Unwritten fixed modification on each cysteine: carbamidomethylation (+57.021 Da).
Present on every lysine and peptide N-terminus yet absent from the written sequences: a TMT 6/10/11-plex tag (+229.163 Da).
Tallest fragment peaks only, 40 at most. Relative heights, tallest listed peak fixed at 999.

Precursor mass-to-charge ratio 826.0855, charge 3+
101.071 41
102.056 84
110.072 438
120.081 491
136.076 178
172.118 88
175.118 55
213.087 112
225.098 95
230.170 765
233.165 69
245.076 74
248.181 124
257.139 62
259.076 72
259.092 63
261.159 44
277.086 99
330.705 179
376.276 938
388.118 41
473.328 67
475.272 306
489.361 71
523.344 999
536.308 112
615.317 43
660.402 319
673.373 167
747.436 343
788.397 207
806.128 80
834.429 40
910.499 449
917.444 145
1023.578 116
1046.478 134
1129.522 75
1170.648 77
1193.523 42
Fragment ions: no ion series assigned
Rank 1: unidentified
Precursor neutral mass: 2475.235 Da

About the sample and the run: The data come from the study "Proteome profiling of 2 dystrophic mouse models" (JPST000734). The sample originates from Mus musculus. Sample details: strain: C57BL/6 background; material: tibialis anterior muscle; health: mixed: healthy and Duchenne muscular dystrophy models; multiplexed genotypes: wild type, mdx, mdx52 (3 mice each); fraction: IEF fraction 67. Proteins were subjected to digestion with trypsin. Instrument used: Q Exactive. Fragmentation used: HCD.